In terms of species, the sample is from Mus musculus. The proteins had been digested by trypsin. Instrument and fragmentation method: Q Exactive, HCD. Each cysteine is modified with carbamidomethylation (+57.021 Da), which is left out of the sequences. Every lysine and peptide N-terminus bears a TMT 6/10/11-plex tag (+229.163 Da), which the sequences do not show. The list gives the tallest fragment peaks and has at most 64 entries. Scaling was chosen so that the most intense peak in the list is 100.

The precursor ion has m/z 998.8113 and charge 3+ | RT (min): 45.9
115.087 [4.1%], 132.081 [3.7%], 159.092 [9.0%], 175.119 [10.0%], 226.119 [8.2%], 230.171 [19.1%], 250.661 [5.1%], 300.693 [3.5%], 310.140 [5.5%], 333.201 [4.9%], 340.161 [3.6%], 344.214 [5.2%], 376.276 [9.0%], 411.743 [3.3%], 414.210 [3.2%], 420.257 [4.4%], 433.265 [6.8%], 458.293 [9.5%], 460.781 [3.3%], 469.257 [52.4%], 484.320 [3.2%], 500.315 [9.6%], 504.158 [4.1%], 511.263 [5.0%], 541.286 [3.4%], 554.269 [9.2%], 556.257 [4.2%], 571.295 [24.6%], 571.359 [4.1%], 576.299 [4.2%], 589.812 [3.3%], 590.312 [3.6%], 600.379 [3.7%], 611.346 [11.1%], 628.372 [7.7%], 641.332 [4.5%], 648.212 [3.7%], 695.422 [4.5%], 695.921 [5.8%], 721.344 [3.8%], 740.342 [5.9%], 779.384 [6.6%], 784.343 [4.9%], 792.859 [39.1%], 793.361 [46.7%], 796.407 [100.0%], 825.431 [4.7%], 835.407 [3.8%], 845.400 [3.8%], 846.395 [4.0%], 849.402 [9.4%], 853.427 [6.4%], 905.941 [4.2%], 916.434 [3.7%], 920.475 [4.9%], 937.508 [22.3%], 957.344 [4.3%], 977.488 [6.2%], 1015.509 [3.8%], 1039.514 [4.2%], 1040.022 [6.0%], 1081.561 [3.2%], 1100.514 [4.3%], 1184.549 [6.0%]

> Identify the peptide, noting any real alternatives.
NRQPPDSGPMCDLLWSDPQPQNGR
Conf.: 99%

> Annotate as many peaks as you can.
175.119 = y1, 571.295 = y5, 796.407 = y7, 1184.549 = y10, 344.214 = b1, 500.315 = b2, 250.661 = b2(2+), 628.372 = b3, 411.743 = b5(2+), 937.508 = b6, 469.257 = b6(2+), 1081.561 = b8, 541.286 = b8(2+), 589.812 = b9(2+), 792.859 = b12(2+), 849.402 = b13(2+), 905.941 = b14(2+), 554.269 = y5-NH3, 779.384 = y7-NH3, 611.346 = b3-NH3, 920.475 = b6-NH3, 784.343 = b12-NH3(2+), 600.379 = a3, 226.119 = internal-QP, 310.140 = internal-PPD, 340.161 = internal-PQN, 504.158 = internal-PMCD, 159.092 = imm. W, 230.171 = intact tag, 590.312 = b9(2+) iso1, 793.361 = b12(2+) iso1

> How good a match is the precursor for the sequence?
The m/z should be 998.8098 in theory, so the error is +1.5 ppm.